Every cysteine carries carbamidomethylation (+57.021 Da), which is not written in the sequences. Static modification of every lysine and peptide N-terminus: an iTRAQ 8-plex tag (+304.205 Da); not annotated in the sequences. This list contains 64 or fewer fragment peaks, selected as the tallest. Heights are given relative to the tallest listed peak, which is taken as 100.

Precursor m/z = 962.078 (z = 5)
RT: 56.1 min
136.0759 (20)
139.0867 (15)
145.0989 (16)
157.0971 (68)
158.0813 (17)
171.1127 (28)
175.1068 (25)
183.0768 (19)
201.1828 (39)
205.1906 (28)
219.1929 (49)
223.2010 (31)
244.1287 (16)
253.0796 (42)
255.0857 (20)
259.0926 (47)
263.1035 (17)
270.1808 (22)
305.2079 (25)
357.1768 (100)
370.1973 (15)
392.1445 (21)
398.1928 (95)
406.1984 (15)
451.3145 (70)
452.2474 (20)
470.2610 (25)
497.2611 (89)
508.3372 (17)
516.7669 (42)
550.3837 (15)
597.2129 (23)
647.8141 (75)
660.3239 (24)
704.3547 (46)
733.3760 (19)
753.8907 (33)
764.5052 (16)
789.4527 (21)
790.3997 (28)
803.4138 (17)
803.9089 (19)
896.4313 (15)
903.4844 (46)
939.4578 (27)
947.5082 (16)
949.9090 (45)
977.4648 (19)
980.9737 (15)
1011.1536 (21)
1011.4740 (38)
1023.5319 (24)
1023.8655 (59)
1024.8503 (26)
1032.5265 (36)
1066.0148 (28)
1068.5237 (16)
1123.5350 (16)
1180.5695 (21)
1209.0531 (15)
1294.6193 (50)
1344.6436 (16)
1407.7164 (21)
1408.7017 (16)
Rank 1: GNEQGLEFDLVVAVTDGAADAALDGLHENTEFNHYGSHGK, probable, 90%
Mods: only the fixed ones; Formula: C195[13C]14H317N57[15N]2O71; Monoisotopic mass: 4805.3419 Da; Intensity explained: 30%; Cleavages seen: 15 of 39; Protein: Hemocyanin (A0A088MK65); Measured neutral mass: 4805.354 Da; Residues whose order the peaks leave open: G1-Q4, F8-D9, V11-V14, D16-A18, A19-L23, G25-L26, H27-Y35, G36-H38
Fragment matches:
357.18	internal ALDG
451.31	y1
1294.62	b9
903.48	b6
1032.53	b7
790.40	b5
1066.01	y16++
270.18	internal VVA
1407.72	b10
392.14	internal EFD
1011.15	y26+++
789.45	y5
136.08	Imm-Y
733.38	b4
977.46	y25+++
508.34	y2
1123.54	y17++
980.97	y14++
896.43	y22+++

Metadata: The biological material was derived from Penaeus vannamei. The sample: material: hepatopancreas; treatment: white spot syndrome virus infection; time: 12 h post infection. Proteolysis: trypsin. Measured on Q Exactive HF.